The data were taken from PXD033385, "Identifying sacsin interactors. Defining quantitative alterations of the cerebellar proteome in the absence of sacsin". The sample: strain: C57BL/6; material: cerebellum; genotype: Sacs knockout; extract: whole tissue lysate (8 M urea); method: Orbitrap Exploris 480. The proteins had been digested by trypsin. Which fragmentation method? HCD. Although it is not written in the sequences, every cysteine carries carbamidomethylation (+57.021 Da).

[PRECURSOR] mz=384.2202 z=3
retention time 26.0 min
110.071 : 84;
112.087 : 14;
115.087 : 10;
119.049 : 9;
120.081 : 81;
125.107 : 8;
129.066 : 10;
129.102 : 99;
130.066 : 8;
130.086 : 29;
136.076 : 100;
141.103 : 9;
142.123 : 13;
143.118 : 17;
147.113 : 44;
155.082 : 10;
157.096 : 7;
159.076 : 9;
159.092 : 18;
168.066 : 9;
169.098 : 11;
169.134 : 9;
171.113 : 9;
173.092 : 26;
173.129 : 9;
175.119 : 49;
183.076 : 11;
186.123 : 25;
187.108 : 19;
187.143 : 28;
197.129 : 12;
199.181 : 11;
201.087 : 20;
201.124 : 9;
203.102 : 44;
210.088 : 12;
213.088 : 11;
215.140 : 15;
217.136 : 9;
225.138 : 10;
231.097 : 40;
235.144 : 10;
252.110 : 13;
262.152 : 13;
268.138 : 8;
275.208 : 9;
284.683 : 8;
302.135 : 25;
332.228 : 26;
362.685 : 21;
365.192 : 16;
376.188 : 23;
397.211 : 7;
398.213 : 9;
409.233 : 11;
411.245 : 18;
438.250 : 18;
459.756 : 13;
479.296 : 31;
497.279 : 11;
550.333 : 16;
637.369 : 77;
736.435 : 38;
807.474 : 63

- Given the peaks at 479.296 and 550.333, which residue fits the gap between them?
  The peaks are 71.037 apart, matching alanine (A) with residue mass 71.037.

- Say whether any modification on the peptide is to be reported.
  None to report.

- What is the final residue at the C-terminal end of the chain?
  K, that is, lysine.

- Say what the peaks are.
  147.113 [y_1], 275.208 [y_2], 332.228 [y_3], 479.296 [y_4], 550.333 [y_5], 637.369 [y_6], 736.435 [y_7], 807.474 [y_8], 215.140 [b_2], 129.102 [y_1-H2O], 130.086 [y_1-NH3], 459.756 [y_9-H2O++], 197.129 [b_2-H2O], 397.211 [b_4-H2O], 187.143 [a_2], 302.135 [internal TEA], 120.081 [F immonium]

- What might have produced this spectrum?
  LTEAVSAFGKK, probability 99%

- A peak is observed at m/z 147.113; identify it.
  Ion y_1 is the peak at m/z 147.113: the last residue (K), charge 1+.